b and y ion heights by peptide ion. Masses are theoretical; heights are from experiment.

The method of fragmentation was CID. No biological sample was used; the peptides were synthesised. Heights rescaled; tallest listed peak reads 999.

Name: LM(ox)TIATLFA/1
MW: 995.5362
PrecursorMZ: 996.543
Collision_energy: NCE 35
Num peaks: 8
362.174 26 b3
475.258 51 b4
546.296 102 b5
635.376 26 y6
647.343 230 b6
736.424 51 y7
760.427 999 b7
907.496 717 b8

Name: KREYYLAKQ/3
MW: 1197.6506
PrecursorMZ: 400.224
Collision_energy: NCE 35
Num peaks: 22
147.076 446 y1
173.608 15 y3 2+
207.627 31 b3 2+
230.150 184 y4 2+
275.171 230 y2
285.203 46 b2
289.158 77 b4 2+
311.682 92 y5 2+
346.208 999 y3
370.690 307 b5 2+
414.246 77 b3
427.232 200 b6 2+
459.293 876 y4
462.751 323 b7 2+
526.798 891 b8 2+
535.785 615 y8 2+
577.309 77 b4
622.356 108 y5
740.373 46 b5
785.419 15 y6
853.457 77 b6
924.494 169 b7

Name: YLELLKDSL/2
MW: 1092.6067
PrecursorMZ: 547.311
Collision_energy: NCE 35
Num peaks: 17
219.134 40 y2
277.155 440 b2
334.161 40 y3
406.197 310 b3
409.237 20 y7 2+
462.256 420 y4
465.779 90 y8 2+
481.763 110 b8 2+
519.281 839 b4
575.340 440 y5
632.365 180 b5
688.424 400 y6
760.460 40 b6
817.467 999 y7
875.487 50 b7
930.551 40 y8
962.519 140 b8

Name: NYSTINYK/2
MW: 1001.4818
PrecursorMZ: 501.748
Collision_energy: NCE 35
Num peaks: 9
278.114 360 b2
310.176 20 y2
365.146 40 b3
424.219 70 y3
444.727 70 y7 2+
466.193 10 b4
537.303 60 y4
638.351 140 y5
725.383 999 y6